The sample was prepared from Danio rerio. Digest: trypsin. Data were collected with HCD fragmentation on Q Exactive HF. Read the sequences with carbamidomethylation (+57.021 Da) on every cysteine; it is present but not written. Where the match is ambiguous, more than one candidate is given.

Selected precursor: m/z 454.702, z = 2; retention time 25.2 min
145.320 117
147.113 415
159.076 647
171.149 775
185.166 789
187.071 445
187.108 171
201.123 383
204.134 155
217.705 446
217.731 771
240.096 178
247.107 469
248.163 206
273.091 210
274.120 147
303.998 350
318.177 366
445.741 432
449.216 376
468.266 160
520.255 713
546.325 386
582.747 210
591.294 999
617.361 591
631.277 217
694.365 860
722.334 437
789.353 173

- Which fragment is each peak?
  147.113 = y1 +K, 204.134 = y2 +G, 318.177 = y3 +N, 449.216 = y4 +M, 520.255 = y5 +A, 591.294 = y6 +A, 722.334 = y7 +M, 187.071 = b2 +DA, 187.108 = y2-NH3, 159.076 = a2, 274.120 = AMA internal

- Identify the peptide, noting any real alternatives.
  DAMAAMNGK, probability 99%

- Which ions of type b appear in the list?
  b2.